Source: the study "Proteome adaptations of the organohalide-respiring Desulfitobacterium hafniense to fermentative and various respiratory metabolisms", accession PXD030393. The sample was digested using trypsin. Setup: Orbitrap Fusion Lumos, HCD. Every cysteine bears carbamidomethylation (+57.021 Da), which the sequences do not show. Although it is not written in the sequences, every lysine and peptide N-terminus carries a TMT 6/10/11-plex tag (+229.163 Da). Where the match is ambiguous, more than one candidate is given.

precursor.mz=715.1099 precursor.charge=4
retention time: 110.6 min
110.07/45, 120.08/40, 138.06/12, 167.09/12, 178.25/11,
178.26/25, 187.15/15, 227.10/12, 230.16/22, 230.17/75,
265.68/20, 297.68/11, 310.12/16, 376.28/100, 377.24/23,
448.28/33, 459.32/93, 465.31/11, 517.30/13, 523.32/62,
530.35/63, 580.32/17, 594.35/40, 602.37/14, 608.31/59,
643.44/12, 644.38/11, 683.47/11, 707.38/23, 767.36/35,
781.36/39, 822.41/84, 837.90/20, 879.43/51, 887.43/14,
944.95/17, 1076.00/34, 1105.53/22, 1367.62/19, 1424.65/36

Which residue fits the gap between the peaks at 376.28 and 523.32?
The residue matching the gap of 147.04 is methionine (M) with oxidation, residue mass 147.04.

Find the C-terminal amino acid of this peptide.
Lysine (K).

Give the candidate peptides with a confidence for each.
FACVDGPEFDGHLVDFDLAM(ox)K
How sure: very high, 99%
Other candidates: none close

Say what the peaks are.
376.28 y1
459.32 y2-CH4SO
822.41 b5
230.17 tag ion
530.35 y3-CH4SO
523.32 y2
608.31 b3
879.43 b6
110.07 immonium H
120.08 immonium F
594.35 y3
781.36 b12++
1424.65 b11
1076.00 b17++
448.28 b2
707.38 b4
377.24 b1
1105.53 b8
837.90 b13++
265.68 y3-CH4SO++
1367.62 b10
580.32 a3
944.95 b15++
310.12 internal DGH
887.43 b14++
227.10 internal PE
643.44 y4-CH4SO
297.68 y3++